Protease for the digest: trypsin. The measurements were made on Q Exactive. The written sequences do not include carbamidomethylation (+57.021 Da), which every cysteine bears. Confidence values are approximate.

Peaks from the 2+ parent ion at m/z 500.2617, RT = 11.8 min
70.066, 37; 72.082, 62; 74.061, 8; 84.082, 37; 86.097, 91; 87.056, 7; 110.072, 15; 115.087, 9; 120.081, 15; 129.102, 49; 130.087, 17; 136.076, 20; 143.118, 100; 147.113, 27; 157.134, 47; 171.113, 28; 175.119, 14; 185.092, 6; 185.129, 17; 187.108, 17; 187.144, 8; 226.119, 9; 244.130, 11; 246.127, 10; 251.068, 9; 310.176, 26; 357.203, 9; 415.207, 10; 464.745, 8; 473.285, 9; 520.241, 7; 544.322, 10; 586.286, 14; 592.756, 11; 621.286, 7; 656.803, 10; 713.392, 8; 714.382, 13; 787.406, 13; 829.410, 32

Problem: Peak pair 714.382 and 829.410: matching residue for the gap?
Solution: A difference of 115.028 is observed; it matches aspartate (D), residue mass 115.027.

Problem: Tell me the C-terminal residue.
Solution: Residue: lysine (K).

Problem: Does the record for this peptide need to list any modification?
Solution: No modification to report.

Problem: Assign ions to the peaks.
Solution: y1+ = 147.113, y2+ = 310.176, y4+ = 586.286, y5+ = 714.382, y6+ = 829.410, y6++ = 415.207, y7++ = 464.745, b2+ = 171.113, y1-H2O+ = 129.102, y1-NH3+ = 130.087, a2+ = 143.118, internal DK = 244.130, internal DKFE = 520.241, V immonium = 72.082, K-NH3 immonium = 84.082, F immonium = 120.081, Y immonium = 136.076

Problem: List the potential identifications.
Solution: AVDKFEYK
Match confidence: 0.99

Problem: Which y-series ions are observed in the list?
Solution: y1, y2, y4, y5, y6 and y7.